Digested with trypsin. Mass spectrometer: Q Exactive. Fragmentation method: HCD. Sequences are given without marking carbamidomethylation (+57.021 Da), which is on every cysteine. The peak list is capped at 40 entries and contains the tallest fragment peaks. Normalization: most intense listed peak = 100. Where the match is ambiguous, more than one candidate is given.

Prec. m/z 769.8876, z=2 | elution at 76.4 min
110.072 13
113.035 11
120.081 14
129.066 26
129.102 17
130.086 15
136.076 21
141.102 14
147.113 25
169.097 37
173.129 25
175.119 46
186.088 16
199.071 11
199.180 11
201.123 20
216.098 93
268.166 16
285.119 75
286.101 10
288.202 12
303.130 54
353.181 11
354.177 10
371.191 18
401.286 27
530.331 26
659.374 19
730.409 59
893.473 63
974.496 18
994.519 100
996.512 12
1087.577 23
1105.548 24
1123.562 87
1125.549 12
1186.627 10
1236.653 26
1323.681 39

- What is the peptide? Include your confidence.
  TNSLETYAEEIIR - 99%

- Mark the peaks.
  y1 +R	175.119
y2 +I	288.202
y3 +I	401.286
y4 +E	530.331
y5 +E	659.374
y6 +A	730.409
y7 +Y	893.473
y8 +T	994.519
y9 +E	1123.562
y10 +L	1236.653
y11 +S	1323.681
b2 +TN	216.098
b3 +S	303.130
y9-H2O	1105.548
b2-NH3	199.071
b3-H2O	285.119
b3-NH3	286.101
internal-SL-CO	173.129
internal-SL	201.123
Imm-Y	136.076

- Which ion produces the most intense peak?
  m/z 994.519 is identified as y8, representing the last 8 residues (TYAEEIIR), charge 1+.

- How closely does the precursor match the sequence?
  Since the calculated m/z is 769.8885, the error works out to -1.1 ppm.

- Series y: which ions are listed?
  y1, y2, y3, y4, y5, y6, y7, y8, y9, y10 and y11.

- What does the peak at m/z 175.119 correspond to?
  The peak at m/z 175.119 belongs to y1, i.e. the last residue (R), charge 1+.